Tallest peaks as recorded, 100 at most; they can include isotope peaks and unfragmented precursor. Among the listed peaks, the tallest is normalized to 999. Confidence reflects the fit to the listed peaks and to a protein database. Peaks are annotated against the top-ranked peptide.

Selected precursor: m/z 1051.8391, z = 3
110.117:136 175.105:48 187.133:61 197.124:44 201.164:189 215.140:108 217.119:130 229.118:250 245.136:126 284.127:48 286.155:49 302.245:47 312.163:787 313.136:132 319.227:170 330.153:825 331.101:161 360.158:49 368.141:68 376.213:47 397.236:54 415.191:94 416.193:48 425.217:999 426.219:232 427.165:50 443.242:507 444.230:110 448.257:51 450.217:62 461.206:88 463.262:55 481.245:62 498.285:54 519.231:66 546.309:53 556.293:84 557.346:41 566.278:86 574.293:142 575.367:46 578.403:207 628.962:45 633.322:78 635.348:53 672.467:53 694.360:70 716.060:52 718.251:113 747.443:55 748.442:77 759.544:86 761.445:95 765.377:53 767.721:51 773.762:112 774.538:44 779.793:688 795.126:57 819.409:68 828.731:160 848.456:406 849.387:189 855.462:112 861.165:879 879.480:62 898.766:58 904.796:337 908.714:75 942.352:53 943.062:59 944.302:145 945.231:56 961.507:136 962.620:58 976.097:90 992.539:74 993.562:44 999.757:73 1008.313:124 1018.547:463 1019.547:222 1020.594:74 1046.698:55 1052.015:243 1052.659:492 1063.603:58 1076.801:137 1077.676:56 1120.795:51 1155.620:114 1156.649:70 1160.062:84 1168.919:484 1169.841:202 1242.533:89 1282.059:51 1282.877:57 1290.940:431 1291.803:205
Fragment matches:
- y9 2+, 481.245
- b2, 229.118
- b4, 443.242
- b5, 574.293
- y23-NH3 2+, 1160.062
Matches:
#1 DLTLMPFPSHQANLASSSTHGISQNAESGR (prob. 0.60)

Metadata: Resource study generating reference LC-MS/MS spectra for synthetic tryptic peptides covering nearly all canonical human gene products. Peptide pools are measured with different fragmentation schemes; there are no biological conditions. The data were collected using HCD fragmentation. The sample consists of synthetic peptides.